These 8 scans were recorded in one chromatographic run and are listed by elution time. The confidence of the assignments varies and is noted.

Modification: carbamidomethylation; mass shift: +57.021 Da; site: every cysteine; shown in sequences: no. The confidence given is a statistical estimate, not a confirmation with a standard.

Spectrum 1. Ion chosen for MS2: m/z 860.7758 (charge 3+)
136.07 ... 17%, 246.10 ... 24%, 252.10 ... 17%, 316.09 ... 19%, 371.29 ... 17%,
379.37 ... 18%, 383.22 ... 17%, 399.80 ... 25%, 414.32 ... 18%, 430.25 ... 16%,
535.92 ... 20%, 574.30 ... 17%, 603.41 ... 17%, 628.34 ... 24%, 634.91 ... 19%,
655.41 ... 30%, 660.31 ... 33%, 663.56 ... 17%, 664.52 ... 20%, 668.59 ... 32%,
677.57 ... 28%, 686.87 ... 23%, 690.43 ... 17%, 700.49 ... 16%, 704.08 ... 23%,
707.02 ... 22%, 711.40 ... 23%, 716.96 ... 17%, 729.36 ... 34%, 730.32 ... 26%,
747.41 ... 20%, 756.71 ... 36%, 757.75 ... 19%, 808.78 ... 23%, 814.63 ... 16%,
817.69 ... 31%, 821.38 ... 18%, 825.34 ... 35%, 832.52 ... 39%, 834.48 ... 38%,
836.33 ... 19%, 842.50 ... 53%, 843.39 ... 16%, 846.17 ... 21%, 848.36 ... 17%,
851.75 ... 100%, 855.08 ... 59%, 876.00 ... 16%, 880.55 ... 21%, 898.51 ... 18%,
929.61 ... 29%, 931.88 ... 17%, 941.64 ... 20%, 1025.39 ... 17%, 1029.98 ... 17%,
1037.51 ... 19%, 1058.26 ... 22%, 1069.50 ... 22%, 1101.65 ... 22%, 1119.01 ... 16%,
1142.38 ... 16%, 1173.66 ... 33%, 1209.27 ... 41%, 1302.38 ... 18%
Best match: YAGSSGSIVGM(ox)HTFGASAPIKDLLGK 90%
Chemical formula: C114H182N30O36S; Cleavages seen: 8 of 25; Protein: Transketolase (tkt, A0AAX3WE77); Location: 645-670; Precursor neutral mass: 2579.306 Da
Interpreted peaks: 136.07 -> immonium Y, 430.25 -> y4, 655.41 -> y6-H2O, 686.87 -> y20^3, 842.50 -> y16-H2O^2, 851.75 -> y16^2, 855.08 -> precursor-H2O^3, 929.61 -> y18^2, 1029.98 -> y20^2, 1058.26 -> y21^2, 1101.65 -> y22^2, 1173.66 -> y24^2, 1209.27 -> y25^2

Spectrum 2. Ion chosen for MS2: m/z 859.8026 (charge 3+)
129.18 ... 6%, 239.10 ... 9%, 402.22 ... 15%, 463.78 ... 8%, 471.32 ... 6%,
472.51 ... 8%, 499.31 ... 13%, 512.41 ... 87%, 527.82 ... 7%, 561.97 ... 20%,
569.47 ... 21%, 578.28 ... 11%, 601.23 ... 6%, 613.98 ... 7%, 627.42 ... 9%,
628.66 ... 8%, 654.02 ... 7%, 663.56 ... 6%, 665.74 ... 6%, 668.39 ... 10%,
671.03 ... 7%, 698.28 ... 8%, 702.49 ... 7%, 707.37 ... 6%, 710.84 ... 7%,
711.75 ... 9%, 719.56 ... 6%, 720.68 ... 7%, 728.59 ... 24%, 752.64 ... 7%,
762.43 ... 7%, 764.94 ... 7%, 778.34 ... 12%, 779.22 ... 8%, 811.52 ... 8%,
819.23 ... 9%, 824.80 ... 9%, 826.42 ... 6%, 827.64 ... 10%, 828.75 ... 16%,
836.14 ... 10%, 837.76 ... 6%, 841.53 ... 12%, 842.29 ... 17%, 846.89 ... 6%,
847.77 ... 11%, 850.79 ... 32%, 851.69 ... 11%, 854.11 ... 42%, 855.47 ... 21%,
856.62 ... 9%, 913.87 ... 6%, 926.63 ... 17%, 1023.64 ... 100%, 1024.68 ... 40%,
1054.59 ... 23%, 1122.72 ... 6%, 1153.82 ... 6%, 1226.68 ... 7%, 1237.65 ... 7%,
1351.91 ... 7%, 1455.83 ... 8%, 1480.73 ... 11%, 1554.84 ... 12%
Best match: ALGNRPFVAQTANDVPDALKNLPR 99%
Chemical formula: C113H185N35O34; Cleavages seen: 13 of 23; Precursor neutral mass: 2576.386 Da
Interpreted peaks: 499.31 -> y4, 512.41 -> b5, 527.82 -> b10^2, 561.97 -> y10^2, 578.28 -> b11^2, 613.98 -> b12^2, 627.42 -> y5, 671.03 -> b13^2, 711.75 -> y13^2, 719.56 -> b14-H2O^2, 728.59 -> b14^2, 762.43 -> y14^2, 778.34 -> b15^2, 811.52 -> y7, 836.14 -> y23^3, 854.11 -> precursor-H2O^3, 855.47 -> b8, 856.62 -> b8+i, 926.63 -> y8 or b9, 1023.64 -> y9, 1024.68 -> y9+i, 1054.59 -> b10, 1122.72 -> y10, 1153.82 -> b22^2, 1226.68 -> b12, 1237.65 -> y11, 1351.91 -> y12, 1455.83 -> b14, 1554.84 -> b15

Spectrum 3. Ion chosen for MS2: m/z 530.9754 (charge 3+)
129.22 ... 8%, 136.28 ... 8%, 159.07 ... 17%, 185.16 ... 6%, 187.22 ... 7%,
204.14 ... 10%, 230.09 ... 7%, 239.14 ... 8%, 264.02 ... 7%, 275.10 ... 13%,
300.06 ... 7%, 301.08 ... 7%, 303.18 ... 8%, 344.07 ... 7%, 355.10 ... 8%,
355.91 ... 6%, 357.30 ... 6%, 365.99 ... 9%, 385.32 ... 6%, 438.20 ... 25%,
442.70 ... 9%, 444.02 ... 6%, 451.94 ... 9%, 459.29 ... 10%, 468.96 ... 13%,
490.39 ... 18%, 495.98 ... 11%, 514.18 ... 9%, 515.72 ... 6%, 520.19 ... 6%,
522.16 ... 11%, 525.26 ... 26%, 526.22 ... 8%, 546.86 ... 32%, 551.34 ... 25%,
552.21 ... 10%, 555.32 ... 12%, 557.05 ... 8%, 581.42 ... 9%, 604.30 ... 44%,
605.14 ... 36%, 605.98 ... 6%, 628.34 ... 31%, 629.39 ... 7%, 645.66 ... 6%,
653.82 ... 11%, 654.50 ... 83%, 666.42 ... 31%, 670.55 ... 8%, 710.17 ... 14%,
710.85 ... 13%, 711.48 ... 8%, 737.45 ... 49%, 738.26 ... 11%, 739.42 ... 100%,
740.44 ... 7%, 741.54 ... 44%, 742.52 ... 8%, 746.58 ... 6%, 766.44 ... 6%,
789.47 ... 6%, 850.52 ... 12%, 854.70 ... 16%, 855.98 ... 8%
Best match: VKLTGELLADIYAGK 99%
Chemical formula: C73H123N17O22; Cleavages seen: 10 of 14; Precursor neutral mass: 1589.904 Da
Interpreted peaks: 187.22 -> y2-NH3, 204.14 -> y2, 275.10 -> y3, 438.20 -> y4, 525.26 -> precursor-H2O^3, 546.86 -> y10^2, 551.34 -> y5, 552.21 -> y5+i, 628.34 -> b6, 629.39 -> b6+i, 666.42 -> y6, 737.45 -> y7, 738.26 -> y7+i, 741.54 -> b7, 742.52 -> b7+i, 746.58 -> y14^2, 850.52 -> y8, 854.70 -> b8

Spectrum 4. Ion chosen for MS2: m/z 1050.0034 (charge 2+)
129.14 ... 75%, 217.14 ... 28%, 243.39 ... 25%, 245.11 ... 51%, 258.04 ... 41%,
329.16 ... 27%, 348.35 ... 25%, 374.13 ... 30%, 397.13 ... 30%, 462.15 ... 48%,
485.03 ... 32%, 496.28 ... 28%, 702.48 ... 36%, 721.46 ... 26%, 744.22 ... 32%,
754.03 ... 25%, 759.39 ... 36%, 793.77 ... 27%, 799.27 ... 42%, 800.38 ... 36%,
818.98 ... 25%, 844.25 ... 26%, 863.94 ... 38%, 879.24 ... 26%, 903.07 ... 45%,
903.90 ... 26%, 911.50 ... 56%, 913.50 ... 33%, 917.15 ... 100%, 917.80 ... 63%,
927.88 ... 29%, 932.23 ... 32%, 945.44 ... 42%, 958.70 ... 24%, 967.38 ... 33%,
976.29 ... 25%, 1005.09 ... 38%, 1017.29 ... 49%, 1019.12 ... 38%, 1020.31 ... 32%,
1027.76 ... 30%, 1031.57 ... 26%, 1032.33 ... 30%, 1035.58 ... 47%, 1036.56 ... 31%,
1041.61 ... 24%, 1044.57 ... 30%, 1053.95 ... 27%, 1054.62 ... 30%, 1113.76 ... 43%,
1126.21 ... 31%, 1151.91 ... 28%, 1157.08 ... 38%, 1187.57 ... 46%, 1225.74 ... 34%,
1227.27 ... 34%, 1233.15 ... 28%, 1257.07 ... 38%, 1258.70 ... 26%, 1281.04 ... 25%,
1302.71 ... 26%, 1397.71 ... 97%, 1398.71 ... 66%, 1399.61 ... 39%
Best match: MLEAQEPLCLDFRDAYK 90%
Chemical formula: C92H143N23O29S2; Cleavages seen: 6 of 16; Precursor neutral mass: 2097.992 Da
Interpreted peaks: 129.14 -> y1-H2O, 217.14 -> a2, 245.11 -> b2, 374.13 -> b3, 496.28 -> y4, 702.48 -> b6, 799.27 -> b7 or y6, 818.98 -> y13-H2O^2, 927.88 -> y15^2, 1027.76 -> y8, 1044.57 -> a9, 1187.57 -> y9, 1397.71 -> y11, 1398.71 -> y11+i

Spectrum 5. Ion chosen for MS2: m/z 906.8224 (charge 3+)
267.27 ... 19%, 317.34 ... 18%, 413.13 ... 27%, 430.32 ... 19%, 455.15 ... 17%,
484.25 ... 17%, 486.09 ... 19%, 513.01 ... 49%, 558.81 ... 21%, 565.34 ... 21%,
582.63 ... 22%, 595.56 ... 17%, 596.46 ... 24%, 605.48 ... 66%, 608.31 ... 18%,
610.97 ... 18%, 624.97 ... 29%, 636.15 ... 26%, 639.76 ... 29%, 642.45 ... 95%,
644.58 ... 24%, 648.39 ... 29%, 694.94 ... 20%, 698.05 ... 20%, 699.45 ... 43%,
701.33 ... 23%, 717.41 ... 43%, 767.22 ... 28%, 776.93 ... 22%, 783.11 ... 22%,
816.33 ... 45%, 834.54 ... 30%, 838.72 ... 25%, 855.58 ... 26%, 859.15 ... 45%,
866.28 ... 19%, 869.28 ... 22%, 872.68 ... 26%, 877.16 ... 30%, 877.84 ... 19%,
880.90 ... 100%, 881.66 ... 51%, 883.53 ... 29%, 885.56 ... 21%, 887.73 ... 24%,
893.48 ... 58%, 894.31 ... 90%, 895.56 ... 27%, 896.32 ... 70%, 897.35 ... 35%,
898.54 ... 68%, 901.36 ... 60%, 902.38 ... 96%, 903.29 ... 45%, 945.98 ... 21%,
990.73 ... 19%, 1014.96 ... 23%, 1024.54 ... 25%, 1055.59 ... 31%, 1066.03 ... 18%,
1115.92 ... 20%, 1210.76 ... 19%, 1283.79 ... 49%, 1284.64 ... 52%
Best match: GSLAHVAMLGSQGILPAEDVAAIEAGLK 90%
Chemical formula: C119H200N32O38S; Cleavages seen: 8 of 27; Protein: Argininosuccinate lyase (argH, A9W714); Location: 38-65; Precursor neutral mass: 2717.445 Da
Interpreted peaks: 317.34 -> y3, 513.01 -> b11^2, 565.34 -> b6, 605.48 -> b13^2, 608.31 -> a7, 636.15 -> b7, 642.45 -> y13^2, 701.33 -> y7, 767.22 -> b16^2 or b8, 859.15 -> y26^3, 1024.54 -> b11, 1283.79 -> y13

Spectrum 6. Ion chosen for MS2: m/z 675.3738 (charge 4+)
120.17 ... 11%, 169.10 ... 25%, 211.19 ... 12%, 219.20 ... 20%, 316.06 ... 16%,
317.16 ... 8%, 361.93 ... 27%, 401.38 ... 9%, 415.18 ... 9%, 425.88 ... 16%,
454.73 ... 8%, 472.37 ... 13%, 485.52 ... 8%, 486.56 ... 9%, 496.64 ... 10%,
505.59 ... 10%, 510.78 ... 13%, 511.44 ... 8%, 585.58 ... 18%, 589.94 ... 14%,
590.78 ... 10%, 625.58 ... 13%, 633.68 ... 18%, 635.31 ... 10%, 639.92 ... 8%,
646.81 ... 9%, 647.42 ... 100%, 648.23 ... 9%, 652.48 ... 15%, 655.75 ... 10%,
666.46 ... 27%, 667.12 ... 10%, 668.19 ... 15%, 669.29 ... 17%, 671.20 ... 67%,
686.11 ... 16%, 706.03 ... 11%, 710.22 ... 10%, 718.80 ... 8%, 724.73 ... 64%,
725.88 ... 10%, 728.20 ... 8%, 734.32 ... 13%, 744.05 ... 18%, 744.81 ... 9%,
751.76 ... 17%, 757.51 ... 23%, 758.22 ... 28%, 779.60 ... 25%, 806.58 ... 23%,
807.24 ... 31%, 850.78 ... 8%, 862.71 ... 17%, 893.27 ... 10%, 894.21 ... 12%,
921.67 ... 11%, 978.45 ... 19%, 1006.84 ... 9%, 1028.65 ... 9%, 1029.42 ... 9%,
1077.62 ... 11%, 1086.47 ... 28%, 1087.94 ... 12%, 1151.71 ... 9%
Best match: IPAFVDTGLNLAHVDDVAAGHLLALR 99%
Chemical formula: C122H196N34O35; Cleavages seen: 12 of 25; Precursor neutral mass: 2697.466 Da
Interpreted peaks: 120.17 -> immonium F, 211.19 -> b2, 361.93 -> y6^2, 401.38 -> a4 or b8^2, 425.88 -> y8^2, 472.37 -> y4, 496.64 -> y14^3, 585.58 -> y5, 633.68 -> y18^3, 666.46 -> b13-H2O^2 or y13-H2O^2, 671.20 -> precursor-H2O^4, 724.73 -> y21^3 or b14^2, 744.05 -> y14^2, 779.60 -> y7 or y15^2, 850.78 -> y8, 862.71 -> y25^3, 893.27 -> y17^2, 921.67 -> y9, 978.45 -> y19^2, 1028.65 -> b10 or y20^2, 1086.47 -> y21^2

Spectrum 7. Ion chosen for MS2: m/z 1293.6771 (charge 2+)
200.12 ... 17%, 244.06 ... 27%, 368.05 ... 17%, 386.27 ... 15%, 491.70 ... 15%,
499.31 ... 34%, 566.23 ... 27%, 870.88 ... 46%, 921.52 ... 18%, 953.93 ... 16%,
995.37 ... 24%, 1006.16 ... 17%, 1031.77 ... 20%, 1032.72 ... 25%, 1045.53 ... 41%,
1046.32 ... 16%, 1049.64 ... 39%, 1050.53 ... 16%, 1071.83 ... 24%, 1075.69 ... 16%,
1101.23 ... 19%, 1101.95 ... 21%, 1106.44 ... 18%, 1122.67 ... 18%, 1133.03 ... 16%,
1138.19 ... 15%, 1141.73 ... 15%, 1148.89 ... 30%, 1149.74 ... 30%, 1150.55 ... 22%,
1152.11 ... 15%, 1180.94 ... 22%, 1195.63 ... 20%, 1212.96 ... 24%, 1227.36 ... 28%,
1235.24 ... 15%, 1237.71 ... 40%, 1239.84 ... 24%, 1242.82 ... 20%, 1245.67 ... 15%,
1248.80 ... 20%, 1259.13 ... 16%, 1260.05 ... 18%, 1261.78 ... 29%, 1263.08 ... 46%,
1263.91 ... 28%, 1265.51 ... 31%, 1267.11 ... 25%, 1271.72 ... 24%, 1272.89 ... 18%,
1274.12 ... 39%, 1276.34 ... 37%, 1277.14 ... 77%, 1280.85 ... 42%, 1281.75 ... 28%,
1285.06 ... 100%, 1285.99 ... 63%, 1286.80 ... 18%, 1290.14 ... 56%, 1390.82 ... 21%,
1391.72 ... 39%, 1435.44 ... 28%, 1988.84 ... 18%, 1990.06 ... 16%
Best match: AAGADIVGAEDLLEIVQGGKIEFDR 90%
Chemical formula: C113H184N30O39; Cleavages seen: 10 of 24; Protein: Large ribosomal subunit protein uL1 (rplA, A9W8M1); Location: 89-113; Precursor neutral mass: 2585.340 Da
Interpreted peaks: 200.12 -> b3, 386.27 -> b5, 499.31 -> b6, 566.23 -> y4, 921.52 -> y8, 995.37 -> y18^2, 1049.64 -> y9, 1050.53 -> y9+i, 1075.69 -> b22^2, 1101.23 -> y20^2, 1261.78 -> y11, 1285.06 -> precursor-H2O^2, 1390.82 -> y12

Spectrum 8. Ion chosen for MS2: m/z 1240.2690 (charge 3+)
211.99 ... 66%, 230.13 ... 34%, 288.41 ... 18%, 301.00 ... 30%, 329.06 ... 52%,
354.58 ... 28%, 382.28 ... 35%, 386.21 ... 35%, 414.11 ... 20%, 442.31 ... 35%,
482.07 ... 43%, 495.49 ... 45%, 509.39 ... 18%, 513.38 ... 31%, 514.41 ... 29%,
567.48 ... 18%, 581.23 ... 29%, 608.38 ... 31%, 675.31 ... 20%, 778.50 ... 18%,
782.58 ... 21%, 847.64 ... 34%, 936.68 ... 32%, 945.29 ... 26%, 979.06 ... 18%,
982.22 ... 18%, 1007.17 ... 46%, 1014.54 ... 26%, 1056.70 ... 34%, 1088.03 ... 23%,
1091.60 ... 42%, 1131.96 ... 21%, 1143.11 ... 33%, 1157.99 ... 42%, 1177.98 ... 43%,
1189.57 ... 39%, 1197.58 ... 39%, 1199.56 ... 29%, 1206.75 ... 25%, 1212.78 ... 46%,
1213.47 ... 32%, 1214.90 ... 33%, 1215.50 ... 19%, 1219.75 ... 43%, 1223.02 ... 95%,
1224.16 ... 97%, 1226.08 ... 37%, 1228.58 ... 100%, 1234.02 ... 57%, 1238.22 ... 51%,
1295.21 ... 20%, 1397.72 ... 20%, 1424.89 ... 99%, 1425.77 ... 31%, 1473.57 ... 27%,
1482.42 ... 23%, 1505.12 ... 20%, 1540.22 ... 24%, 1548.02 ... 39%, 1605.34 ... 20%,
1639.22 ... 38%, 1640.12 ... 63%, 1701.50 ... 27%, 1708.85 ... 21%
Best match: GATVIAIMDPYGHEDELKAAAEAGVNTFAMELMPR 60%
Precursor neutral mass: 3717.785 Da
Interpreted peaks: 230.13 -> b3, 329.06 -> b4, 442.31 -> b5, 513.38 -> b6, 608.38 -> b7-H2O, 847.64 -> y7, 945.29 -> y18-H2O^2 or y18-NH3^2, 982.22 -> b29^3 or y27-H2O^3, 1177.98 -> b23^2, 1189.57 -> b12, 1639.22 -> y30^2

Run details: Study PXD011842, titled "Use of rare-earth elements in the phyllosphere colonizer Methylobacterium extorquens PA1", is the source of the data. Material from Methylorubrum extorquens PA1 was analysed. Recorded for this sample: strain: PA1; material: bacterial cells; setting: in planta (Arabidopsis thaliana phyllosphere). Enzymatic digestion was performed using trypsin. The peptide ions were fragmented by HCD; the mass spectrometer was Orbitrap Fusion. Low-resolution MS/MS; allow 0.5 m/z on fragment masses.